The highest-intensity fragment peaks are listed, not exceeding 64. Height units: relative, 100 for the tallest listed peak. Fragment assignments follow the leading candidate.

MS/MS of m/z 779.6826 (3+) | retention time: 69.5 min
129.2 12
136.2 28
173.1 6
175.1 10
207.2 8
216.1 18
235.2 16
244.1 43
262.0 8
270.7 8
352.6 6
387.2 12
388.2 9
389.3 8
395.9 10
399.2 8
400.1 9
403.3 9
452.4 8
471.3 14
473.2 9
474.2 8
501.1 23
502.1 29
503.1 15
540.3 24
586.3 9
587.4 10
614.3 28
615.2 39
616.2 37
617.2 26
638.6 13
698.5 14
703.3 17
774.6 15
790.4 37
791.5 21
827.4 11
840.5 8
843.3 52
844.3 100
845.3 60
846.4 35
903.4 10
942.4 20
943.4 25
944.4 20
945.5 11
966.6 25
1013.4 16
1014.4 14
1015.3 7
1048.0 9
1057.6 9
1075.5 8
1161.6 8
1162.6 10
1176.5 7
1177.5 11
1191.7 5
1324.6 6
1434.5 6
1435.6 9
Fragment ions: 175.1 = y1 +R, 403.3 = y3 +VE, 540.3 = y4 +H, 270.7 = y4++, 703.3 = y5 +Y, 790.4 = y6 +S, 395.9 = y6++, 903.4 = y7 +L, 452.4 = y7++, 1161.6 = y10 +SGN, 1324.6 = y11 +Y, 698.5 = y12++ +A, 244.1 = b2 +[Carbamidomethyl]-GE, 827.4 = b6, 942.4 = b7 +D, 1013.4 = b8 +A, 1176.5 = b9 +Y, 1434.5 = b12 +SGN, 774.6 = b13++ +L, 216.1 = a2, 136.2 = imm Y, 791.5 = y6 13C
Candidate sequences:
  [Carbamidomethyl]-GEYPHWDAYSGNLSYHVER - tentative
  GE[Carbamidomethyl]YPHWDAYSGNLSYHVER - speculative
Too few site-determining ions to place the modification firmly.
Observed mass: 2336.026 Da

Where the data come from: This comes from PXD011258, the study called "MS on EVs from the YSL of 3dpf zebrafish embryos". Origin (species): Danio rerio. Conditions of this sample: material: extracellular vesicles. Digested with trypsin. Run on LTQ Orbitrap, fragmented with HCD. Fragment masses are of low resolution, good to about 0.5 m/z.